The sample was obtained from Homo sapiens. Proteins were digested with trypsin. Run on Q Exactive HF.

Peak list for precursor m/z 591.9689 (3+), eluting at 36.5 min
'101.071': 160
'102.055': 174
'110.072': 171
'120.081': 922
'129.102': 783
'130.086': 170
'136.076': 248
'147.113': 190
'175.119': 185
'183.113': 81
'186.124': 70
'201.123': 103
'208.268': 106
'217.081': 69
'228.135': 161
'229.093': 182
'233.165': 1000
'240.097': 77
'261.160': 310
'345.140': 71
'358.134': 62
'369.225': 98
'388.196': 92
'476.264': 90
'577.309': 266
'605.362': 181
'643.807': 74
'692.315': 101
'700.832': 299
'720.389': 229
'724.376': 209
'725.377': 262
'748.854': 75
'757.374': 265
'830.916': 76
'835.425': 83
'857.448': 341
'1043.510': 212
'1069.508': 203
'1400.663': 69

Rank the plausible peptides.
- IFINNEWHDSVSGKK (0.99)

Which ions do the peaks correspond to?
{"E immonium": 102.055, "H immonium": 110.072, "F immonium": 120.081, "y(1)-H2O": 129.102, "y(1)-NH3": 130.086, "y(1)": 147.113, "GK internal": 186.124, "IN internal": 228.135, "NN internal": 229.093, "a(2)": 233.165, "b(2)": 261.160, "NNE internal": 358.134, "y(6)": 605.362, "y(11)++": 643.807, "y(12)-NH3++": 692.315, "y(12)++": 700.832, "y(7)": 720.389, "y(13)-NH3++": 748.854, "y(13)++": 757.374, "y(14)++": 830.916, "y(8)": 857.448, "y(12)": 1400.663}

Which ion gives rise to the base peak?
m/z 233.165 is identified as a(2), representing the first 2 residues (IF), charge 1+, minus CO.